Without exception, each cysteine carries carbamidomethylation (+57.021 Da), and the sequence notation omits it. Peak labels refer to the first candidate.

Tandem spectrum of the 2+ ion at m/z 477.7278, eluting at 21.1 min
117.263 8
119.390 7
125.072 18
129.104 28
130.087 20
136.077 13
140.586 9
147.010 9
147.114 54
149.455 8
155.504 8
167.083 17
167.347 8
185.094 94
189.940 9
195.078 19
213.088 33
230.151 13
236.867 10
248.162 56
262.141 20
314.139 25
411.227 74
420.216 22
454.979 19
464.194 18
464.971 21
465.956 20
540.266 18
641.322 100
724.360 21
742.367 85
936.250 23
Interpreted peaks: y1-H2O at 129.104, y1-NH3 at 130.087, imm. Y at 136.077, y1 at 147.114, a2 at 185.094, b2-H2O at 195.078, b2 at 213.088, y2-H2O at 230.151, y2 at 248.162, b3 at 314.139, y3 at 411.227, y7++ at 420.216, y4 at 540.266, y5 at 641.322, y6-H2O at 724.360, y6 at 742.367
Peptide matches:
1. DPTTEYTK (very strong)
PTMs: none; Chemical formula: C41H63N9O17; Matched intensity: 74%; Protein match: Leucine-rich repeat transmembrane neuronal protein 2 (LRRTM2, O43300); Position in protein: 376-383; Species: Homo sapiens; Measured neutral mass: 953.441 Da; Residues whose order the peaks leave open: none

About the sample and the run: The sample under study is from Homo sapiens. Protein digestion was performed with trypsin. Fragmentation was carried out by HCD.